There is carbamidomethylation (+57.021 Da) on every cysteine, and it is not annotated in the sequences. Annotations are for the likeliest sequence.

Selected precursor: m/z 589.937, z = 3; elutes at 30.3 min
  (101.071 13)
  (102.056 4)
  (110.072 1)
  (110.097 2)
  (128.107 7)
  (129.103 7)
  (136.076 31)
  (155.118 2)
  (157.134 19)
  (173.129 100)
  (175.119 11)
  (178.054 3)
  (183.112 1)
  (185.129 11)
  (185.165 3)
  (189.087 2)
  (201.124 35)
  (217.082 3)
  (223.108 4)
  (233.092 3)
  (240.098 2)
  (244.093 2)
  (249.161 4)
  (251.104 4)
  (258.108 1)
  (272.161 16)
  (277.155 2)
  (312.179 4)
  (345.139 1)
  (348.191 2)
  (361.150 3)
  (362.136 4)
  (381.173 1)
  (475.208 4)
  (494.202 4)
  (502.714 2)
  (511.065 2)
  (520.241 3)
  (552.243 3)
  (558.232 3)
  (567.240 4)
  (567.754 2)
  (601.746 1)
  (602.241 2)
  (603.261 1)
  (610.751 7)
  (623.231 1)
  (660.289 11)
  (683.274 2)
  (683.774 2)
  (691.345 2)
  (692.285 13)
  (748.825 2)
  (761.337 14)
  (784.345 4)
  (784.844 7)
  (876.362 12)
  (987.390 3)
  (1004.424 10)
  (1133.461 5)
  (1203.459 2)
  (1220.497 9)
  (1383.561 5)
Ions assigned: [(101.07, "imm(Q)"), (102.06, "imm(E)"), (110.07, "imm(H)"), (136.08, "imm(Y)"), (157.13, "AI-CO internal"), (173.13, "a2"), (175.12, "y1"), (183.11, "b2-H2O"), (185.13, "AI internal"), (189.09, "SE-CO internal"), (201.12, "b2"), (217.08, "SE internal"), (223.11, "YS-CO internal"), (233.09, "YS-H2O internal"), (240.10, "EQ-H2O internal"), (244.09, "QD internal"), (249.16, "IY-CO internal"), (251.10, "YS internal"), (258.11, "EQ internal"), (272.16, "b3"), (277.16, "IY internal"), (312.18, "y2"), (345.14, "SEQ internal"), (348.19, "AIY internal"), (381.17, "y6(2+)"), (475.21, "y3"), (494.20, "y8-NH3(2+)"), (502.71, "y8(2+)"), (558.23, "y9-H2O(2+)"), (567.24, "y9(2+)"), (601.75, "y10-H2O(2+)"), (602.24, "y10-NH3(2+)"), (610.75, "y10(2+)"), (660.29, "y5"), (683.27, "y11-H2O(2+)"), (683.77, "y11-NH3(2+)"), (692.29, "y11(2+)"), (748.83, "y12(2+)"), (761.34, "y6"), (784.35, "y13(2+)"), (784.84, "y13(2+) M+1"), (876.36, "y7"), (987.39, "y8-NH3"), (1004.42, "y8"), (1133.46, "y9"), (1220.50, "y10"), (1383.56, "y11")]
Candidates, best first: {"TVAIYSEQDTGQM[+31.9898]HR": "fairly high"}
Calculated mass: 1766.7894 Da
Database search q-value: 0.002
Neutral mass: 1766.789 Da
Order not shown by the fragments: T1-V2, G11-Q12

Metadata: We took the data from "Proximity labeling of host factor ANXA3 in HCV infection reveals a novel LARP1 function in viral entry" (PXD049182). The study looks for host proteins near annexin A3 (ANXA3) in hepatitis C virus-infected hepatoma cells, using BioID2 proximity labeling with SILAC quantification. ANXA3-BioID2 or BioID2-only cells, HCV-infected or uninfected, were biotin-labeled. Sample details: organism: Homo sapiens; hepatitis C virus; strain: Huh7.5; material: cell lysate streptavidin pull-down; extract: biotinylated proteins, streptavidin enrichment, in-gel trypsin digest. Digestion was done with trypsin. Which instrument and fragmentation? Q Exactive and HCD.